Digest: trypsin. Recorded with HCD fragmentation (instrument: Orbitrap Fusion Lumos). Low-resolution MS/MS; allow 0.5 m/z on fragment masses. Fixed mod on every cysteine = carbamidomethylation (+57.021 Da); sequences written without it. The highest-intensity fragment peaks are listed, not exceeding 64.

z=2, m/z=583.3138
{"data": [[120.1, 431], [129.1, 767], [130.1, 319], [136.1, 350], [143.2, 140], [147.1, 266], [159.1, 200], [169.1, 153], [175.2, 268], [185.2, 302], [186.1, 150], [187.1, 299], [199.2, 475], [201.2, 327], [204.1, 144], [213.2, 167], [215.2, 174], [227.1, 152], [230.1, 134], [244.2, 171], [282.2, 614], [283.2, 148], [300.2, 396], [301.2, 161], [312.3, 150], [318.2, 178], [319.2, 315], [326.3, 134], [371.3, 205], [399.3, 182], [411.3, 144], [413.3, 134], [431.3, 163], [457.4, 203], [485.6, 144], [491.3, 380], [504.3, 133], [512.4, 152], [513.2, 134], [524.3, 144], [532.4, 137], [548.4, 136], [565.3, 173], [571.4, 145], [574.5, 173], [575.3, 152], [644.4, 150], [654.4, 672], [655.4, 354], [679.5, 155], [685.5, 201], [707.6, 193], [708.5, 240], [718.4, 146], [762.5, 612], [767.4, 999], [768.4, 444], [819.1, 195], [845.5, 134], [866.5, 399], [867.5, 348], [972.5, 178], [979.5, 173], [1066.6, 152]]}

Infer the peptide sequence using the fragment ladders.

The uncharged mass of the precursor at m/z 583.3138 (2+) is 1164.613 Da.

From a start of water plus a proton (19.018), the y ions read from the C-terminal end:
y1 175.2: +156.2 = R
y3 319.2: +144.0 = a gap that could be G + S
y5 491.3: +172.1 = a gap that could be A + T, or D + G
y6 654.4: +163.1 = Y
y7 767.4: +113.0 = L/I
y8 866.5: +99.1 = V
y9 979.5: +113.0 = L/I
y10 1066.6: +87.1 = S
Going from the last y ion to the whole peptide (MH+): 99.0 = V

Reading the b ions from the N-terminus, with a proton (1.007) as the start:
b? 187.1: +186.1 = a gap that could be W, or A + D, or E + G, or S + V
b? 300.2: +113.1 = L/I
b? 399.3: +99.1 = V
b? 512.4: +113.1 = L/I

That gives VSLVLY[172.1][144.0]R; these steps do not settle the rest. I and L are not distinguished.

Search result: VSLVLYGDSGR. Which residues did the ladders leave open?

- GD: calculated 172.048, observed 172.1
- SG: calculated 144.053, observed 144.0
Calculated mass 1164.614 Da; observed 1164.613 Da.

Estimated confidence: 99%
Fragment annotation: 767.4 (y7) | 654.4 (y6) | 282.2 (b3-H2O) | 768.4 (y7 M+1) | 866.5 (y8) | 300.2 (b3) | 491.3 (y5) | 655.4 (y6 M+1) | 136.1 (imm Y) | 319.2 (y3) | 187.1 (b2) | 175.2 (y1) | 371.3 (a4) | 159.1 (a2) | 399.3 (b4) | 215.2 (y2-NH3) | 574.5 (precursor-H2O++) | 979.5 (y9) | 169.1 (b2-H2O) | 512.4 (b5) | 1066.6 (y10)